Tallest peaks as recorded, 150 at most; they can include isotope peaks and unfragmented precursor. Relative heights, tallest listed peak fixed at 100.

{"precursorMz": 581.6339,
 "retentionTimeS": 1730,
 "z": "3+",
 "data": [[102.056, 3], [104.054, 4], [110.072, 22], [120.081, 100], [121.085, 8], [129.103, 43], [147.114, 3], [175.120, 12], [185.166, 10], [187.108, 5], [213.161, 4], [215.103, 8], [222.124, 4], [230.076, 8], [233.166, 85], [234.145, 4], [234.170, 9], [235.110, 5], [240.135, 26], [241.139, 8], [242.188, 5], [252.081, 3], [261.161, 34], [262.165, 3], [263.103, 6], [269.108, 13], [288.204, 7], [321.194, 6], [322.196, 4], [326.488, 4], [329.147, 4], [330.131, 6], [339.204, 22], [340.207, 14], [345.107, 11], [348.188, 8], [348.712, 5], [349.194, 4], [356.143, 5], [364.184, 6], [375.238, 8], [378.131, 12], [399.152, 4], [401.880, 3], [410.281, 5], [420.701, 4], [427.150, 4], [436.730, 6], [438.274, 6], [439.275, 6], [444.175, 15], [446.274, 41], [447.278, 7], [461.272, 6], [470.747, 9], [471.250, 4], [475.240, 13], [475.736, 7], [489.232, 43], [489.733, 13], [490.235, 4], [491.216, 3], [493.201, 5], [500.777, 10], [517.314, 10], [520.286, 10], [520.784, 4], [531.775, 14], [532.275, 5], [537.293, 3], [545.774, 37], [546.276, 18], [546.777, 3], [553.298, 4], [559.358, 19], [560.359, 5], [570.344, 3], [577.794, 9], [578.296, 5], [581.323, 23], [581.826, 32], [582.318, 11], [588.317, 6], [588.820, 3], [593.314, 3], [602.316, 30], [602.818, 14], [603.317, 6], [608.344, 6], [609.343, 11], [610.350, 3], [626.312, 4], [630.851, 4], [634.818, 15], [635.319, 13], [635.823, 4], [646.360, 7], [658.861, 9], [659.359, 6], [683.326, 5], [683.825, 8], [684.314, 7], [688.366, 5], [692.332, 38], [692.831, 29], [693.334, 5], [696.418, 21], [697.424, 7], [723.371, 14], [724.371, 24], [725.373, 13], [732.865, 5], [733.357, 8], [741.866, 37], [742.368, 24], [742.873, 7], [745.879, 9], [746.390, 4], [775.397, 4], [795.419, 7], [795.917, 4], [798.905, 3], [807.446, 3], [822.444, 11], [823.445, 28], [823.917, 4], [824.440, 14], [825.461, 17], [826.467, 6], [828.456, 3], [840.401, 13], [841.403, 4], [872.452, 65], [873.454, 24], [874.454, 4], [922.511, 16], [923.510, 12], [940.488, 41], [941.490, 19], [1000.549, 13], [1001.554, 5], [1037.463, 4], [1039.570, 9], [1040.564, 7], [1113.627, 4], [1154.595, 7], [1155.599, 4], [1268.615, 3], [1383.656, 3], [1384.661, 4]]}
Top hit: FLVDNDVDEHIASIR, 0.99
PTMs: none
Chemical formula: C76H119N21O26
Theoretical neutral mass: 1741.8635 Da
Intensity explained: 46%
Organism: Nitratidesulfovibrio vulgaris
Measured neutral mass: 1741.880 Da
Residues the ladder does not order: F1-L2
Explained peaks: 102.056 -> imm. E, 110.072 -> imm. H, 120.081 -> imm. F, 121.085 -> imm. F 13C, 175.120 -> y1, 185.166 -> internal-LV-CO, 187.108 -> internal-VD-CO, 213.161 -> internal-LV, 215.103 -> internal-VD, 230.076 -> internal-DN, 233.166 -> a2, 234.170 -> a2 13C, 261.161 -> b2, 262.165 -> b2 13C, 288.204 -> y2, 329.147 -> internal-VDN, 330.131 -> internal-DVD, 345.107 -> internal-DND, 348.712 -> y6^2, 375.238 -> y3, 444.175 -> internal-VDND, 446.274 -> y4, 447.278 -> y4 13C, 470.747 -> y8^2, 471.250 -> y8^2 13C, 520.286 -> y9^2, 520.784 -> y9^2 13C, 559.358 -> y5, 560.359 -> y5 13C, 577.794 -> y10^2, 578.296 -> y10^2 13C, 634.818 -> y11^2, 635.319 -> y11^2 13C, 635.823 -> y11^2 13C2, 683.326 -> y12-H2O^2, 683.825 -> y12-NH3^2, 692.332 -> y12^2, 692.831 -> y12^2 13C, 693.334 -> y12^2 13C2, 696.418 -> y6, 697.424 -> y6 13C, 732.865 -> y13-H2O^2, 733.357 -> y13-NH3^2, 741.866 -> y13^2, 742.368 -> y13^2 13C, 742.873 -> y13^2 13C2, 807.446 -> y7-H2O, 825.461 -> y7, 826.467 -> y7 13C, 940.488 -> y8, 941.490 -> y8 13C, 1154.595 -> y10, 1155.599 -> y10 13C, 1383.656 -> y12, 1384.661 -> y12 13C
Probably co-isolated: MHSHPLHHLLIVDDFLKPEEAGTLR/5 at m/z 581.91, with 269.108 -> b2, 356.143 -> b3, 493.201 -> b4, 517.314 -> y5, 775.397 -> y7, 840.401 -> b7, 872.452 -> y8, 1000.549 -> y9, 1113.627 -> y10

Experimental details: The study's record names Nitratidesulfovibrio vulgaris str. Hildenborough and Methanococcus maripaludis S2. Sample details: material: whole cells; medium: CCMA medium, anaerobic, 37 °C; time: stationary phase. Digestion: trypsin. Instrument = Orbitrap Exploris 480; fragmentation = HCD.